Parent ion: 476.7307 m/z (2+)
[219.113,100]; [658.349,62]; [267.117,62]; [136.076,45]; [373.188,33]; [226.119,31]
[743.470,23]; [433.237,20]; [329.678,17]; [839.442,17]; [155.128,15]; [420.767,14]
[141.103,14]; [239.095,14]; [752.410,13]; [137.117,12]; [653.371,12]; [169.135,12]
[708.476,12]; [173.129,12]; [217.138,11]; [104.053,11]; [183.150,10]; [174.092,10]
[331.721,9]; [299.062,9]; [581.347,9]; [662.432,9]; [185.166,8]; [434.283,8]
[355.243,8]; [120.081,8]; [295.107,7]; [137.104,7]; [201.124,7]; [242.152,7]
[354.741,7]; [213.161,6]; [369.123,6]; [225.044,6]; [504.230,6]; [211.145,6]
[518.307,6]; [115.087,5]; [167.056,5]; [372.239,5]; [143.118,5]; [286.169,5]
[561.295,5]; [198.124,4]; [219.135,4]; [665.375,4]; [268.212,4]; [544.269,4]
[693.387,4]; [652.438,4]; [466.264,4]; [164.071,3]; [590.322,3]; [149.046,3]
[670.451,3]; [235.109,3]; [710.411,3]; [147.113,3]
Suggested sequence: YMPQFMK[+8.0142] - 0.99
Calculated monoisotopic mass: 951.4438 Da | Precursor mass error: +3.2 ppm | Intensity explained: 38% | Bond coverage: 5 of 6 | Species: Homo sapiens | Neutral mass: 951.447 Da
Marked peaks: 104.053 (Imm-M); 120.081 (Imm-F); 136.076 (Imm-Y); 137.117 (y(1)-H2O); 155.128 (y(1)); 267.117 (a(2)); 286.169 (y(2)); 329.678 (y(5)²⁺); 373.188 (PQF internal); 433.237 (y(3)); 504.230 (MPQF internal); 544.269 (y(4)-NH3); 561.295 (y(4)); 658.349 (y(5))

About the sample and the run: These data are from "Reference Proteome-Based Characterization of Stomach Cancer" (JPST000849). The sample was sourced from Homo sapiens. The sample: strain: MKN-74; material: cells; health: stomach cancer; fraction: fraction 7. Cleaved with trypsin. Measured on Q Exactive (HCD).